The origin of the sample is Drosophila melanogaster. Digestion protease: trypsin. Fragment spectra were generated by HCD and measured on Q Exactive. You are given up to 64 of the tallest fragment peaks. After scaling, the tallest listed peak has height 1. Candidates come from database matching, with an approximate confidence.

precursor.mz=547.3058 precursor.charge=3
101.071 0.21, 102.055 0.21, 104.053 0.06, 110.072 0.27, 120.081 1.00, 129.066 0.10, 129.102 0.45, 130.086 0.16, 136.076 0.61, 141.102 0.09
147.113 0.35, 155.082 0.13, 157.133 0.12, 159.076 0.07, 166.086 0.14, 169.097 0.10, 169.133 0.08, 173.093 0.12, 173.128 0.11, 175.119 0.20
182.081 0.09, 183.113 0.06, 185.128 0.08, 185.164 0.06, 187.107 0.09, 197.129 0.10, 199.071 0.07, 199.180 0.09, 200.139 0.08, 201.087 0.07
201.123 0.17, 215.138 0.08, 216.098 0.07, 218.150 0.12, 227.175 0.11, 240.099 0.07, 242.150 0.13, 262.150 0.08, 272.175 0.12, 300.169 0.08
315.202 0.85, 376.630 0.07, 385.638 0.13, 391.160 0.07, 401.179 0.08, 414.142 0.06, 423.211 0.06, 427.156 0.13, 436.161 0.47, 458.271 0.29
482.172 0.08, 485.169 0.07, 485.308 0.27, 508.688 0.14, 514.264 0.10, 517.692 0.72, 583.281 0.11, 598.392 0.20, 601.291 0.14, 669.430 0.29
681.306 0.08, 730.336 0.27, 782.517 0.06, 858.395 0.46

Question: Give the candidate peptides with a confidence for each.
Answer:
- ERDISEQIALGLPAK (99%)

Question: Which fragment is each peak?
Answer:
imm Q	101.071
a1	102.055
y1-H2O	129.102
y1-NH3	130.086
y1	147.113
y2-H2O	200.139
y2-NH3	201.123
y2	218.150
int. ALG	242.150
y3	315.202
b3	401.179
y5	485.308
b4	514.264
b5-H2O	583.281
y6	598.392
b5	601.291
y7	669.430
b6	730.336
y8	782.517
b7	858.395

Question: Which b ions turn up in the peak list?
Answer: b3, b4, b5, b6 and b7.

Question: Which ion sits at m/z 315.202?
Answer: That's y3 at m/z 315.202, in other words the last 3 residues (PAK), charge 1+.